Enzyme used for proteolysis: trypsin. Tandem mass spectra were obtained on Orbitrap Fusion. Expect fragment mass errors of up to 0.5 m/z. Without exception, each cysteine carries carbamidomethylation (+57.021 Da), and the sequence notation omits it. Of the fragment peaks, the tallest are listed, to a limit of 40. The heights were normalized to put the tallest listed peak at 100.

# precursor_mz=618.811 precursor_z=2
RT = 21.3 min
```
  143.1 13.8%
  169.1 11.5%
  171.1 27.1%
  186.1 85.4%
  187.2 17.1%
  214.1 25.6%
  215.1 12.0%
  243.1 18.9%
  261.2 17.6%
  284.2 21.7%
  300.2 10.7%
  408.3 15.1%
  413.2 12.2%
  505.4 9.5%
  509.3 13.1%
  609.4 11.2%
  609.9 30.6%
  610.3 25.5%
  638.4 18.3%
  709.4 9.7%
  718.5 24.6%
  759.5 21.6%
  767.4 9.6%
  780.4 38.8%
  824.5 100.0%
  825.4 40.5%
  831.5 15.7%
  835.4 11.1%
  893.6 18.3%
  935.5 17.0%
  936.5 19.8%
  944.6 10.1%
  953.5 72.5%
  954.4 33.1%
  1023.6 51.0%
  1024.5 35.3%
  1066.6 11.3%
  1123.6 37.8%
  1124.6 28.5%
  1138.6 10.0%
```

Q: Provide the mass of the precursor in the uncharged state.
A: In daltons, 1235.607, from (m/z − 1.00728) × 2.

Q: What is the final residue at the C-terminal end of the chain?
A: Lysine, i.e. K.

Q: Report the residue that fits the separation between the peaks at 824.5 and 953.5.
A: It works out to 129.0, which fits glutamate (E) (residue mass 129.0).

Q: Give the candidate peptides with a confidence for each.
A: LGLEGEETFGGK
Chance of being right: 99%
Other candidates: none

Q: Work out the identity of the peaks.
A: a2+ (143.1); b2+ (171.1); y2-H2O+ (186.1); y3-H2O+ (243.1); y3+ (261.2); b3+ (284.2); y4+ (408.3); b4+ (413.2); y5+ (509.3); p-H2O++ (609.9); y6+ (638.4); y7+ (767.4); y8+ (824.5); y8+ M+1 (825.4); y9-H2O+ (935.5); y9-NH3+ (936.5); y9+ (953.5); y9+ M+1 (954.4); y10+ (1066.6); y11+ (1123.6); y11+ M+1 (1124.6)

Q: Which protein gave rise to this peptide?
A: Thioredoxin reductase (Nmar_0672, A9A479), residues 141 to 152.